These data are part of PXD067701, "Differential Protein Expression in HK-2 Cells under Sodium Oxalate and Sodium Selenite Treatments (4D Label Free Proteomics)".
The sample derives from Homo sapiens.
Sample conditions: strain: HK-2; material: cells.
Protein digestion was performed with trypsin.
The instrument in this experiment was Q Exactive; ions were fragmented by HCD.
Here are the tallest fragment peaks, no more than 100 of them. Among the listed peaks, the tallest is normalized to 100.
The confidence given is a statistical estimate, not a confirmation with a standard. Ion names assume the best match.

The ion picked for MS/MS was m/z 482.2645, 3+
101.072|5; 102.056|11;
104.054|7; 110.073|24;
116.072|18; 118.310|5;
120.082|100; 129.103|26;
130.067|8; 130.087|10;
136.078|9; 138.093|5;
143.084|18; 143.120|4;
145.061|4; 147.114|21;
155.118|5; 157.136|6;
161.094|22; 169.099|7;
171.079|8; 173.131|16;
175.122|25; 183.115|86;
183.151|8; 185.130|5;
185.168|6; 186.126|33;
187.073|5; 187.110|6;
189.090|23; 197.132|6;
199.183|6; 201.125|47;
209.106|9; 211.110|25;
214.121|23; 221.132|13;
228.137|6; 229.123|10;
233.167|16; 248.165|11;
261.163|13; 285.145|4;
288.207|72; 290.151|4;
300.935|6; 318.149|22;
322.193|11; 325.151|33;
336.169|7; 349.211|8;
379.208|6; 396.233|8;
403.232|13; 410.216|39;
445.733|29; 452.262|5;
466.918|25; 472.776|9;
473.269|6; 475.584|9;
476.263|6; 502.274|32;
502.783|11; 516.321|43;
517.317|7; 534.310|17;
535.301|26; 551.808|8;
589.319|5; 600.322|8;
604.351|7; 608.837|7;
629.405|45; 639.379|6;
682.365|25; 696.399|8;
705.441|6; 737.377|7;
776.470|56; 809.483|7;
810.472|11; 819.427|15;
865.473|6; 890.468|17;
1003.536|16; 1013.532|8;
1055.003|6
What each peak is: y1 +K (147.114); y2 +T (248.165); y3 +T (349.211); y4 +W (535.301); y5 +F (682.365); y6 +H (819.427); y6 2+ (410.216); y7 +A (890.468); y7 2+ (445.733); y8 +L (1003.536); y8 2+ (502.274); y9 2+ +V (551.808); y10 2+ +N (608.837); b2 +EV (229.123); y1-H2O (129.103); y1-NH3 (130.087); y2-NH3 2+ (116.072); y10-NH3 2+ (600.322); b2-H2O (211.110); b3-H2O (325.151); a1 (102.056); a2 (201.125); parent-H2O 3+ (476.263); int LAH (322.193); imm. H (110.073); imm. F (120.082)
Ranked matches:
* EVNVLAHFWTTK - 0.99
Modified residues: none
Formula: C68H101N17O18
Precursor mass error: +14.3 ppm
Share of listed intensity explained: 40%
Cleavages seen: 10 of 11
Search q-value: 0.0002
Protein's organism: Homo sapiens
Precursor neutral mass: 1443.772 Da
Termini: one end was not made by the enzyme